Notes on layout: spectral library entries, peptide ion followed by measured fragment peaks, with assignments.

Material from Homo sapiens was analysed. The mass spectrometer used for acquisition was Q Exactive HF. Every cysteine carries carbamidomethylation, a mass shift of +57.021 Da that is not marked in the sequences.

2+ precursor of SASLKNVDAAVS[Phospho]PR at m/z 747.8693
1) 101.071 [4]
2) 102.056 [12]
3) 110.072 [16]
4) 112.087 [8] imm(R-NH3)
5) 115.087 [4]
6) 120.081 [11]
7) 129.102 [100]
8) 130.087 [7]
9) 131.082 [6] a2
10) 136.062 [6]
11) 136.076 [6]
12) 147.113 [7]
13) 153.103 [8]
14) 158.093 [4] y1-NH3
15) 159.077 [14] b2
16) 168.546 [4]
17) 175.119 [27] y1
18) 185.092 [6]
19) 198.088 [4]
20) 199.108 [6]
21) 201.123 [6] int. SL
22) 227.103 [13]
23) 228.098 [24] b3-H2O
24) 240.098 [4]
25) 242.186 [8] int. LK
26) 246.108 [37] b3
27) 258.109 [8] int. DAA
28) 272.172 [72] y2
29) 303.696 [11]
30) 313.187 [11]
31) 331.198 [6] a4
32) 341.180 [20] b4-H2O
33) 342.130 [7]
34) 359.192 [5] b4
35) 365.711 [5]
36) 440.261 [12] y4-H3PO4
37) 511.296 [9] y5-H3PO4
38) 519.787 [17] b11-H2O^2
39) 542.325 [5]
40) 577.335 [6]
41) 582.337 [26] y6-H3PO4
42) 601.331 [13] b6
43) 609.279 [4] y5
44) 619.847 [9] y12-H3PO4^2
45) 650.358 [4]
46) 655.367 [7] y13-H3PO4^2
47) 658.721 [5]
48) 689.876 [6]
49) 690.371 [24]
50) 694.742 [5]
51) 697.364 [39] y7-H3PO4
52) 698.882 [88] p-H3PO4^2
53) 700.400 [7] b7
54) 715.318 [5]
55) 729.356 [5]
56) 795.336 [7] y7
57) 796.432 [23] y8-H3PO4
58) 894.408 [5] y8
59) 910.475 [82] y9-H3PO4
60) 938.423 [5]
61) 1008.456 [13] y9
62) 1038.570 [29]
63) 1151.659 [5] y11-H3PO4
64) 1238.671 [6]
Confidence in the match: high

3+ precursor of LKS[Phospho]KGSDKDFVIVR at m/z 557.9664
1) 110.072 [22]
2) 112.087 [4] imm(R-NH3)
3) 115.094 [3]
4) 120.081 [10] imm(F)
5) 129.102 [100]
6) 130.087 [8]
7) 130.141 [4]
8) 131.146 [3]
9) 136.076 [6]
10) 141.103 [5]
11) 143.118 [3]
12) 147.113 [9]
13) 169.097 [4]
14) 175.119 [27] y1
15) 181.097 [4]
16) 197.129 [3]
17) 198.124 [7]
18) 222.579 [3]
19) 224.175 [8] b2-H2O
20) 226.119 [5]
21) 242.186 [23] b2
22) 254.395 [3]
23) 255.145 [8]
24) 257.162 [5] y2-NH3
25) 272.172 [4]
26) 274.187 [7] y2
27) 285.792 [3]
28) 311.208 [11] b3-H3PO4
29) 345.342 [4]
30) 348.847 [4]
31) 387.272 [26] y3
32) 398.170 [3]
33) 425.581 [7]
34) 438.770 [4] y7^2
35) 460.048 [4]
36) 486.340 [26] y4
37) 487.614 [5]
38) 522.666 [3]
39) 524.916 [4]
40) 525.256 [5]
41) 525.306 [20] p-H3PO4^3
42) 530.792 [5] y9-H2O^2
43) 543.307 [8]
44) 544.792 [5] b10-H3PO4^2
45) 545.291 [5] b10-H3PO4^2 13C
46) 556.024 [4]
47) 568.307 [7] y10^2
48) 580.326 [6]
49) 585.301 [4]
50) 613.292 [5]
51) 632.355 [4] y11^2
52) 633.408 [30] y5
53) 654.383 [5]
54) 657.858 [4]
55) 658.353 [13]
56) 666.867 [24] y12-H3PO4^2
57) 717.841 [4]
58) 718.340 [5]
59) 748.433 [24] y6
60) 876.530 [7] y7
61) 1078.582 [8] y9
62) 1135.615 [6] y10
63) 1272.841 [4]
Confidence in the match: high